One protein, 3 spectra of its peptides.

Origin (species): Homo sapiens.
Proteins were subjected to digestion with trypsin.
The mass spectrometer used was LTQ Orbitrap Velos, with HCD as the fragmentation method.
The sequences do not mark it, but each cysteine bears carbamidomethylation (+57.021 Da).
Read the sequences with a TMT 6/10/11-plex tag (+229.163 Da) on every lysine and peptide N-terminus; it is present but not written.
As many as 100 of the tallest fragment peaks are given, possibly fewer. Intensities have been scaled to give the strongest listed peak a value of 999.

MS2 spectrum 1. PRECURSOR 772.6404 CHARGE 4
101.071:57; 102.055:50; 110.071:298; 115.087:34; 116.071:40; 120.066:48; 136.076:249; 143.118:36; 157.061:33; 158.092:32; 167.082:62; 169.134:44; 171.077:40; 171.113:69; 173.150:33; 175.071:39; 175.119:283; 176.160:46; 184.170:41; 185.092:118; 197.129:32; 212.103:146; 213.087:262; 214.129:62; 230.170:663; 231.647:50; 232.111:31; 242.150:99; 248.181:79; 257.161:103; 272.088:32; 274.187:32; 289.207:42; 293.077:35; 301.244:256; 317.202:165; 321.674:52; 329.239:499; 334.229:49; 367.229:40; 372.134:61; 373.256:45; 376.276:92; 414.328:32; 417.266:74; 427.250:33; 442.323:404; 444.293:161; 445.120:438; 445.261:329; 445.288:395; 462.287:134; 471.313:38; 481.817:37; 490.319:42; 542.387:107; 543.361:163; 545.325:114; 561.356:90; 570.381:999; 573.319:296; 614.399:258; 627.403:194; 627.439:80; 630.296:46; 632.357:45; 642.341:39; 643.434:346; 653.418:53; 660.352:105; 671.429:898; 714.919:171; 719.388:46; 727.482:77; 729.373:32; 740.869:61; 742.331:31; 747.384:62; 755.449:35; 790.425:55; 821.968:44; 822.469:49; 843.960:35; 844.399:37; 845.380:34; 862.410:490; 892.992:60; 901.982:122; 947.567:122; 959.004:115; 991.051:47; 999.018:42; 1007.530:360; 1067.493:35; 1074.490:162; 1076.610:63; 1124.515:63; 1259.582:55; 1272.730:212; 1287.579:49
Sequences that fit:
- SQQSSDPDPNCVDRPVEGYLAVAVVR [near certain]
Assignments:
175.119,y1
274.187,y2
373.256,y3
444.293,y4
543.361,y5
614.399,y6
727.482,y7
947.567,y9
1076.610,y10
1272.730,y12
714.919,y13++
821.968,y15++
901.982,y16++
959.004,y17++
1007.530,y18++
317.202,b1
445.261,b2
573.319,b3
660.352,b4
747.384,b5
862.410,b6
1074.490,b8
158.092,y1-NH3
257.161,y2-NH3
999.018,y18-NH3++
427.250,b2-H2O
642.341,b4-H2O
729.373,b5-H2O
844.399,b6-H2O
845.380,b6-NH3
289.207,a1
417.266,a2
545.325,a3
632.357,a4
719.388,a5
242.150,internal AVA
372.134,internal PNC
742.331,internal PNCVDR
101.071,immonium Q
102.055,immonium E
136.076,immonium Y
230.170,intact tag
822.469,y15++ M+1

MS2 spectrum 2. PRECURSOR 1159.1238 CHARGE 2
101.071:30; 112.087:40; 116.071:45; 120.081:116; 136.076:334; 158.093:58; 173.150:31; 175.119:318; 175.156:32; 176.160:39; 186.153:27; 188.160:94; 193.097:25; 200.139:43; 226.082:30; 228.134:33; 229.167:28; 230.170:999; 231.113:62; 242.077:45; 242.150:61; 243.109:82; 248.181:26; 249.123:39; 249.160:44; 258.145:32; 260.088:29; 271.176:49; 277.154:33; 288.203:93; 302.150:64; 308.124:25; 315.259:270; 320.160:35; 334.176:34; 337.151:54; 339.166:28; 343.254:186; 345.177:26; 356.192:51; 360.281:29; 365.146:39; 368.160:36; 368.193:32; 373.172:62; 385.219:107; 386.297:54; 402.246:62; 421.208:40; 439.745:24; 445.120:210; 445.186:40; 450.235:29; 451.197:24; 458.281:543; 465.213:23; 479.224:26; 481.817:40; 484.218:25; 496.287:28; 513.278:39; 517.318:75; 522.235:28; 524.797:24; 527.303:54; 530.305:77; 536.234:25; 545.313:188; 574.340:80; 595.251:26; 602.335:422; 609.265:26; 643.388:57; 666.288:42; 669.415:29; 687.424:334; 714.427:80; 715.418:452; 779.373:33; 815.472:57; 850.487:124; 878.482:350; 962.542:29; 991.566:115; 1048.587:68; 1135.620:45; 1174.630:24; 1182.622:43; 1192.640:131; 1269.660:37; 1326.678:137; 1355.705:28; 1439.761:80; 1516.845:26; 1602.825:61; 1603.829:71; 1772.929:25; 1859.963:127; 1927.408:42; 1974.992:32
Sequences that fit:
- IDSGLYLGSGYFTAIQNLR [near certain]
Assignments:
175.119,y1
288.203,y2
402.246,y3
530.305,y4
643.388,y5
714.427,y6
815.472,y7
962.542,y8
1182.622,y10
1269.660,y11
1326.678,y12
1439.761,y13
1602.825,y14
1772.929,y16
1859.963,y17
1974.992,y18
343.254,b1
458.281,b2
545.313,b3
602.335,b4
715.418,b5
878.482,b6
991.566,b7
1048.587,b8
1135.620,b9
1192.640,b10
1355.705,b11
1603.829,b13
158.093,y1-NH3
271.176,y2-NH3
385.219,y3-NH3
513.278,y4-NH3
527.303,b3-H2O
1174.630,b10-H2O
315.259,a1
517.318,a3
574.340,a4
687.424,a5
850.487,a6
200.139,internal NL-CO
228.134,internal NL
231.113,internal FT-H2O
242.077,internal DSG-H2O
242.150,internal IQ
243.109,internal QN
249.123,internal FT
249.160,internal LY-CO
258.145,internal SGL
260.088,internal DSG
277.154,internal LY
302.150,internal FTA-H2O
308.124,internal SGY
320.160,internal FTA
334.176,internal GLY
356.192,internal IQN
365.146,internal GSGY
368.160,internal GYF
373.172,internal DSGL
421.208,internal SGLY
101.071,immonium Q
112.087,immonium R-NH3
120.081,immonium F
136.076,immonium Y
230.170,intact tag

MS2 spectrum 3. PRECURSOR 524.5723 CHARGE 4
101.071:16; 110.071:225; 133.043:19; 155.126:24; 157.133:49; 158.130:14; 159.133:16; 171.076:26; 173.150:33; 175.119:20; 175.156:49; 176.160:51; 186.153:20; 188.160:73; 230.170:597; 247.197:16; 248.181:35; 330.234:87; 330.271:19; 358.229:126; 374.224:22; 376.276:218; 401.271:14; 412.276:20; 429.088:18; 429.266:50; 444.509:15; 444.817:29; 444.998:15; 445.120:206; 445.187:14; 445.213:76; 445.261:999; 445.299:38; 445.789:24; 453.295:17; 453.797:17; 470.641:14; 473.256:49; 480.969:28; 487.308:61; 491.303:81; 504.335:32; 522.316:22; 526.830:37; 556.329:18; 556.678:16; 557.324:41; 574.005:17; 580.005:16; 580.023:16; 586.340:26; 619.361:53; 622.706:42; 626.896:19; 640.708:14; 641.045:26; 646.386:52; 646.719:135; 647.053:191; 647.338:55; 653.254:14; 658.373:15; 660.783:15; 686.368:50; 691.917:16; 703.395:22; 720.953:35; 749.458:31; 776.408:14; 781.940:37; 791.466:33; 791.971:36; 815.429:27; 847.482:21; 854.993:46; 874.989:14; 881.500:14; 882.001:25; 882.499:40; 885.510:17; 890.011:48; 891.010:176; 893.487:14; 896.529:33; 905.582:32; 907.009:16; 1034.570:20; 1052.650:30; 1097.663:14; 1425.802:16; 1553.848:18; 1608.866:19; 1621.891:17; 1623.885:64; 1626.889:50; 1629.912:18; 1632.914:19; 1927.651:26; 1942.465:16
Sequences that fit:
- QAQEKFGKDK [near certain]
Assignments:
376.276,y1
491.303,y2
905.582,y4
453.295,y4++
1052.650,y5
526.830,y5++
470.641,y6+++
580.023,y9+++
358.229,b1
429.266,b2
557.324,b3
686.368,b4
522.316,b5++
574.005,b9+++
330.234,a1
401.271,a2
658.373,a4
101.071,immonium Q
230.170,intact tag
453.797,y4++ M+1

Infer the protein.
Lactotransferrin (LTF, P02788).

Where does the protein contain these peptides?
QAQEKFGKDK (292-301), IDSGLYLGSGYFTAIQNLR (333-351), SQQSSDPDPNCVDRPVEGYLAVAVVR (436-461).

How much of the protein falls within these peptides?
Coverage = 55/710 residues = 8%.